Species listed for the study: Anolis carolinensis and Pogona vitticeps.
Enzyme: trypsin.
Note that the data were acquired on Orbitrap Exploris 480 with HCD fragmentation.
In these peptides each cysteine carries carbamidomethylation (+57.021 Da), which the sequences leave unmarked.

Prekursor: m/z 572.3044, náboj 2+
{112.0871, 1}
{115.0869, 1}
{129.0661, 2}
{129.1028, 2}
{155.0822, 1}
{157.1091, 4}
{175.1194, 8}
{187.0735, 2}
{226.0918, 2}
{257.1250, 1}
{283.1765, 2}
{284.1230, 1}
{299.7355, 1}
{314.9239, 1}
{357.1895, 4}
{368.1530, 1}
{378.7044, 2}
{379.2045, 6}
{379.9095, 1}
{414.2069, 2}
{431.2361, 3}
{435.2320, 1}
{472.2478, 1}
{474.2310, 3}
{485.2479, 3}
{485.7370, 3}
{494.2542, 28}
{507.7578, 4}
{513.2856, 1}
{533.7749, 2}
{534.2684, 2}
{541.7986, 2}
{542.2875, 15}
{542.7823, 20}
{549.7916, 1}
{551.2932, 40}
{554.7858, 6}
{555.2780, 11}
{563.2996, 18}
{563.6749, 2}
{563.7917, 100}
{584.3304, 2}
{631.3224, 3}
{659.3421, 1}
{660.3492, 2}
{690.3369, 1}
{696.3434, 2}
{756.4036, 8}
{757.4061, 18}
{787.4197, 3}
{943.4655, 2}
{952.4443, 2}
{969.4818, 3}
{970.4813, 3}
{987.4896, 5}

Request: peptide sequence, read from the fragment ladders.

From precursor m/z 572.3044 and charge 2+, the neutral mass comes to 1142.594 Da.

y ladder from the C-terminus, baseline water + proton = 19.018:
y1 175.1194: +156.1016 = R
y3 431.2361: +256.1167 = a gap consistent with Q + Q
y5 631.3224: +200.0863 = a gap consistent with A + E
y6 787.4197: +156.0973 = R
y8 987.4896: +200.0699 = a gap consistent with A + E
From the last y ion to the whole peptide (MH+): 156.11 = R

b ladder, read from the N-terminal end, beginning with a proton (1.007):
b? 357.1895: +356.1822 = a gap that this step does not resolve
b? 513.2856: +156.0961 = R
b? 584.3304: +71.0448 = A
b? 969.4818: +385.1514 = a gap that this step does not resolve
What is left from the last b ion to MH+ less water: 156.11 = R

Across the two ladders, b 584.3304 to the complement of y 431.2361: 129.04 = E

Reading, N- to C-terminus: R[gap 200.0699]RAE[gap 256.1167]R (unresolved stretches are given as masses).

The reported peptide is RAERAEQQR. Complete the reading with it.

- AE: calculated 200.080, observed 200.0699
- QQ: calculated 256.117, observed 256.1167
The peptide's calculated mass is 1142.590 Da.

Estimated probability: 95%
Annotation: 175.1194 y1+; 431.2361 y3+; 631.3224 y5+; 787.4197 y6+; 987.4896 y8+; 494.2542 y8++; 357.1895 b3+; 513.2856 b4+; 584.3304 b5+; 969.4818 b8+; 485.2479 b8++; 157.1091 y1-H2O+; 414.2069 y3-NH3+; 970.4813 y8-NH3+; 485.7370 y8-NH3++; 696.3434 b6-NH3+; 563.2996 precursor-H2O++; 563.7917 precursor-NH3++; 257.1250 int(QQ); 112.0871 imm R-NH3